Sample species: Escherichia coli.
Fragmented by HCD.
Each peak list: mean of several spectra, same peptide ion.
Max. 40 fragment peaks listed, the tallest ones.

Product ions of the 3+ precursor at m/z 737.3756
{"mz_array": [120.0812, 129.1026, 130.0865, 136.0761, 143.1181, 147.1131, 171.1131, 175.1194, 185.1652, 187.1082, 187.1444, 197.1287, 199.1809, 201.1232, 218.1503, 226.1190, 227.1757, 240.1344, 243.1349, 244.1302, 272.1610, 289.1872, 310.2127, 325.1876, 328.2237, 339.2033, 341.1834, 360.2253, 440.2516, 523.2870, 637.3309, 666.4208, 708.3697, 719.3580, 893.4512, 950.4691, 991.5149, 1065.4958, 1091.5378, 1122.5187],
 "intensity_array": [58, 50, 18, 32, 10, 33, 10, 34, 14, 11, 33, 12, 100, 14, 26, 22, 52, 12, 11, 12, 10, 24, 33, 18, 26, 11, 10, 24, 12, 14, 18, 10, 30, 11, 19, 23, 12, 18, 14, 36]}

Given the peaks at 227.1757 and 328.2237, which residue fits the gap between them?
Between the peaks lies a gap of 101.0480, matching threonine (T), for which the residue mass is 101.0477.

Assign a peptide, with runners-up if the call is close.
IITIGSVVGTM[Oxidation]GN[Deamidated]GGQANYAAAK
Estimated probability: 99%

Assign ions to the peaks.
129.1026,y1-H2O+
130.0865,y1-NH3+
136.0761,immonium Y
143.1181,int. IG-CO
147.1131,y1+
171.1131,int. IG
187.1082,int. SV
199.1809,a2+
201.1232,y2-NH3+
218.1503,y2+
226.1190,int. GSV-H2O
227.1757,b2+
244.1302,int. GSV
272.1610,y3-NH3+
289.1872,y3+
310.2127,b3-H2O+
328.2237,b3+
360.2253,y4+
523.2870,y5+
637.3309,y6+
666.4208,b7-H2O+
708.3697,y7+
893.4512,y9+
950.4691,y10+
1065.4958,y11+
1122.5187,y12+